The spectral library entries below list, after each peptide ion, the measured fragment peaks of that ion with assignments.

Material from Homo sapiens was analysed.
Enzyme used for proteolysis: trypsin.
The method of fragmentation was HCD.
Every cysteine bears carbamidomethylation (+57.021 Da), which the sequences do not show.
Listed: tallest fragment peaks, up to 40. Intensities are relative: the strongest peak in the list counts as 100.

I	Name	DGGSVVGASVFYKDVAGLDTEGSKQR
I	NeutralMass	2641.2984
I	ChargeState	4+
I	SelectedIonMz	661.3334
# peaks
    120.081[51] [imm(F)]
    129.102[100]
    130.086[24]
    136.075[31] [imm(Y)]
    147.113[30]
    159.091[20]
    159.112[23]
    173.055[33] [b2]
    175.119[52] [y1]
    185.165[95]
    187.144[41]
    213.160[56]
    215.139[24]
    226.118[20]
    230.077[44] [b3]
    297.156[24]
    299.099[75] [b4-H2O]
    317.109[32] [b4]
    370.171[19]
    383.172[18]
    398.166[28] [b5-H2O]
    403.212[25] [y7^2]
    575.326[67] [y5]
    645.392[60]
    688.346[28] [y13^2]
    704.370[20] [y6]
    752.393[24] [y14^2]
    805.419[54] [y7]
    833.926[27] [y15^2]
    857.433[19]
    859.526[31]
    884.951[34]
    907.454[56] [y16^2]
    920.444[56] [y8]
    1064.540[26] [y20^2]
    1090.551[50] [y10]
    1161.588[30] [y11]
    1346.736[19]
    1375.689[21] [y13]
    1503.781[18] [y14]
Confidence in the match: confident